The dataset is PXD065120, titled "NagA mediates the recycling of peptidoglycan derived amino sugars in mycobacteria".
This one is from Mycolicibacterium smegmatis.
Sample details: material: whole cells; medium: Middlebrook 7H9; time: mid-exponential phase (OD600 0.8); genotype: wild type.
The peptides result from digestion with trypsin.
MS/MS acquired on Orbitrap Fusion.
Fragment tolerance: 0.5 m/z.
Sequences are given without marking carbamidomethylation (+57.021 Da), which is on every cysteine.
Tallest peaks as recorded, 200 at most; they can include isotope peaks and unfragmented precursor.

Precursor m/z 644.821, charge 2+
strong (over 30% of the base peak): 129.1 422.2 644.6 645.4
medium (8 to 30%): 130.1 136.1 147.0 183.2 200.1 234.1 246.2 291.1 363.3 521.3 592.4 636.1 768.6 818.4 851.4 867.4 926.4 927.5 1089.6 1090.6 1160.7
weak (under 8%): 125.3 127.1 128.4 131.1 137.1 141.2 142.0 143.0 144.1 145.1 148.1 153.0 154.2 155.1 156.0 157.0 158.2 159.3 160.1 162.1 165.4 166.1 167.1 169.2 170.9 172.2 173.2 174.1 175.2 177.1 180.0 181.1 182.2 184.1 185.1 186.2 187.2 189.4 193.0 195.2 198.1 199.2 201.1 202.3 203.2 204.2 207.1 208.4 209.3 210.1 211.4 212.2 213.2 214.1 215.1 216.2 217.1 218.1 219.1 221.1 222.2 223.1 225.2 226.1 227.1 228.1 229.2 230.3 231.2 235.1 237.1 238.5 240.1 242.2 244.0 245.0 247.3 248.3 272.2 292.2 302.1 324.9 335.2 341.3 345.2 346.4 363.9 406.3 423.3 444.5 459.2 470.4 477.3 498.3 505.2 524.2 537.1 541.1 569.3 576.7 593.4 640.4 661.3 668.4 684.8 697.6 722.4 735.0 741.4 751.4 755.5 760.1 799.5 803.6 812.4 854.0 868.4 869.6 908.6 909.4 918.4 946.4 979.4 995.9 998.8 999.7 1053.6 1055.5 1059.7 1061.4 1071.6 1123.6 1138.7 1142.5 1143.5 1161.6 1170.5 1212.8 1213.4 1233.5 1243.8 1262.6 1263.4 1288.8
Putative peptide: KAYGGGYAVMGSK (prob. 0.99)
Modified residues: none
Formula: C57H89N15O17S
Protein: Propionyl-CoA carboxylase beta chain (MSMEG_6391, A0R616)
Location: 401-413
Protein's organism: Mycolicibacterium smegmatis
Neutral mass: 1287.627 Da
Order not fixed by the main ion series: G6-Y7
Fragment ions: y1 147.0 | y2 234.1 | y3 291.1 | y4 422.2 | y5 521.3 | y6 592.4 | y8 812.4 | y10 926.4 | y11 1089.6 | y12 1160.7 | b2 200.1 | b3 363.3 | b5 477.3 | b9 867.4 | y1-H2O 129.1 | y2-H2O 216.2 | y9-H2O 851.4 | y10-NH3 909.4 | y12-NH3 1143.5 | b2-H2O 182.2 | b2-NH3 183.2 | b3-H2O 345.2 | b5-H2O 459.2 | b8-NH3 751.4 | a2 172.2 | a3 335.2 | parent-H2O(2+) 636.1 | immonium Y 136.1 | y4 M+1 423.3 | y6 M+1 593.4 | b9 M+1 868.4 | y10 M+1 927.5 | y11 M+1 1090.6 | y12 M+1 1161.6